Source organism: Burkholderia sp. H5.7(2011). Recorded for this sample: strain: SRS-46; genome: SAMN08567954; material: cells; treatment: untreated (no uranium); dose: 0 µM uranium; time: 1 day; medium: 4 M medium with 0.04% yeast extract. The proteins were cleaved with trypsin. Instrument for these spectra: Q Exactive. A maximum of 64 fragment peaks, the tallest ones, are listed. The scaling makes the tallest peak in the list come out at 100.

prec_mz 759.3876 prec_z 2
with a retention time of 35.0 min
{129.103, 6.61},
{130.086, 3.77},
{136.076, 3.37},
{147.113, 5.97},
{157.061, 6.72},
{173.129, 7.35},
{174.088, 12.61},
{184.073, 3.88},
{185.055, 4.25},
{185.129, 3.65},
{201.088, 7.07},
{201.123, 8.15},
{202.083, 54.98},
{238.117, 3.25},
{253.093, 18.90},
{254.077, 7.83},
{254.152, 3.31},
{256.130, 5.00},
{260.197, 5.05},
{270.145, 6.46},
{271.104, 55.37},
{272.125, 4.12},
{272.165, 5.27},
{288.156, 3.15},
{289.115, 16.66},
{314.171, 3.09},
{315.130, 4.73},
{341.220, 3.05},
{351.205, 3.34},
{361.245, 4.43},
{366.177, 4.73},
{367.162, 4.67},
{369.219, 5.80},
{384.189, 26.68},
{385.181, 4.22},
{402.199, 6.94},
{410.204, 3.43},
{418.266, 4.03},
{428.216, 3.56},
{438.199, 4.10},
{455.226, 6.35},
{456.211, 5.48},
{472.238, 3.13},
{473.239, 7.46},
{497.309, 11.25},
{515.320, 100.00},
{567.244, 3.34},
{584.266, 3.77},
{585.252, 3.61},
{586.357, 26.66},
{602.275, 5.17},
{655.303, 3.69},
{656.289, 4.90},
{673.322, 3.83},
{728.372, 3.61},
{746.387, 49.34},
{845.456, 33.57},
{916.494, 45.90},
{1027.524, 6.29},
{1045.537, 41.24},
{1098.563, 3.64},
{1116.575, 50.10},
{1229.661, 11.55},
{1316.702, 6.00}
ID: NSSLAEAVC(cam)APGTLK [99%]
Molecular formula: C63H108N18O23S
Monoisotopic mass: 1516.7555 Da
Intensity explained: 88%
Bonds covered: 13 of 14
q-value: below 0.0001
Order not shown by the fragments: N1-S2
Ion assignments: 129.103 y1-H2O; 130.086 y1-NH3; 147.113 y1; 173.129 internal SL-CO; 174.088 a2; 184.073 b2-H2O; 185.055 b2-NH3; 185.129 internal LA; 201.088 internal AE; 201.123 internal SL; 202.083 b2; 238.117 internal PGT-H2O; 256.130 internal PGT; 260.197 y2; 270.145 internal SSL-H2O; 271.104 b3-H2O; 272.125 internal AEA; 288.156 internal SSL; 289.115 b3; 314.171 internal LAE; 361.245 y3; 384.189 b4-H2O; 402.199 b4; 418.266 y4; 455.226 b5-H2O; 456.211 b5-NH3; 473.239 b5; 497.309 y5-H2O; 515.320 y5; 584.266 b6-H2O; 585.252 b6-NH3; 586.357 y6; 602.275 b6; 655.303 b7-H2O; 656.289 b7-NH3; 673.322 b7; 728.372 y7-H2O; 746.387 y7; 845.456 y8; 916.494 y9; 1027.524 y10-H2O; 1045.537 y10; 1098.563 y11-H2O; 1116.575 y11; 1229.661 y12; 1316.702 y13